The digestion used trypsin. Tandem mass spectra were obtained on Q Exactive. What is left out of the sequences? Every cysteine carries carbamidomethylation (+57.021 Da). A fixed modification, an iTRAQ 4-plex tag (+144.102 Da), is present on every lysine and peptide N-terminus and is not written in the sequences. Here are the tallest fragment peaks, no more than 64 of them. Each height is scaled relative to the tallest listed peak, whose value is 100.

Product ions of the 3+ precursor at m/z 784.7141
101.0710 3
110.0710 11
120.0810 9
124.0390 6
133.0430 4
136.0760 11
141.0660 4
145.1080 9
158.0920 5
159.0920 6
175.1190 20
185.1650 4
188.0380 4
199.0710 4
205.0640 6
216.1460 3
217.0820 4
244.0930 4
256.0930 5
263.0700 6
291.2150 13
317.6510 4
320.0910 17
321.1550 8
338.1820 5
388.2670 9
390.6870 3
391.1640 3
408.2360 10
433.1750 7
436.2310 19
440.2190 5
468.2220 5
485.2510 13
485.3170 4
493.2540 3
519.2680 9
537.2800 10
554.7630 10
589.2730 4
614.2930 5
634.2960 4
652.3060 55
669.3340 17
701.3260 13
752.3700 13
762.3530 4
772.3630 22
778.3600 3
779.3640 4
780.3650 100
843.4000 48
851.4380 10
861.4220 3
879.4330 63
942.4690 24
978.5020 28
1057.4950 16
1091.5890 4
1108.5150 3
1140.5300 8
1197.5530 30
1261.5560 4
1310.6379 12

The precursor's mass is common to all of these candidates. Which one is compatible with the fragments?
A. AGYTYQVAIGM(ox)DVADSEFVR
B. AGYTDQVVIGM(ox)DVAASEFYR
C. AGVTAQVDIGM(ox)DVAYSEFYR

B, namely AGYTDQVVIGM(ox)DVAASEFYR. Matched fragment ions of the b and y series: 5 for A, 18 for B and 7 for C.

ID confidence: 99%
Peak assignments: 780.3650 [b6] | 879.4330 [b7] | 652.3060 [b5] | 843.4000 [y7] | 1197.5530 [y11-CH4SO] | 978.5020 [b8] | 942.4690 [y8] | 772.3630 [y6] | 175.1190 [y1] | 436.2310 [b3] | 320.0910 [internal GM(ox)D] | 1057.4950 [y9] | 752.3700 [a6] | 701.3260 [y5] | 485.2510 [y3] | 1310.6379 [y12-CH4SO] | 136.0760 [Imm-Y] | 408.2360 [a3] | 537.2800 [b4] | 851.4380 [a7] | 519.2680 [b4-H2O] | 120.0810 [Imm-F] | 145.1080 [intact tag] | 1140.5300 [y10-CH4SO] | 321.1550 [y2-NH3] | 433.1750 [internal IGM(ox)D] | 205.0640 [internal GM(ox)] | 263.0700 [internal M(ox)D] | 338.1820 [y2] | 614.2930 [y4] | 158.0920 [y1-NH3] | 468.2220 [y3-NH3] | 217.0820 [internal TD] | 1091.5890 [b9] | 634.2960 [b5-H2O] | 244.0930 [internal DQ] | 1261.5560 [y11] | 762.3530 [b6-H2O] | 199.0710 [internal TD-H2O] | 101.0710 [Imm-Q] | 216.1460 [b1] | 861.4220 [b7-H2O]